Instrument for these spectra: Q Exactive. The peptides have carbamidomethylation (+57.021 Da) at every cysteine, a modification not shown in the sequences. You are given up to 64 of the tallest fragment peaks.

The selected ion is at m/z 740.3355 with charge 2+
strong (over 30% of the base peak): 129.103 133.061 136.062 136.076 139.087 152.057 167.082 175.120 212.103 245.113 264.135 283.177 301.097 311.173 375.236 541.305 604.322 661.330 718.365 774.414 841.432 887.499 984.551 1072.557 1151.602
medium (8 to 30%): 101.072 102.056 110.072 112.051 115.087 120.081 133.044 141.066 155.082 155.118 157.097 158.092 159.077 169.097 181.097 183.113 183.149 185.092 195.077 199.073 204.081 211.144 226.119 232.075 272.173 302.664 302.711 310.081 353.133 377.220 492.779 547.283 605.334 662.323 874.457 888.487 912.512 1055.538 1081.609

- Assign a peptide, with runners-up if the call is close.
  CAS[Phospho]PPLINGDVTR
Estimated probability: 0.99

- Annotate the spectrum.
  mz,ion
133.04,a1
158.09,y1-NH3
175.12,y1
204.08,a2
232.08,b2
301.10,b3-H3PO4
375.24,y3
492.78,y9++
541.31,y10++
547.28,y5
661.33,y6
662.32,y6 isotope
774.41,y7
887.50,y8
888.49,y8 isotope
984.55,y9
1081.61,y10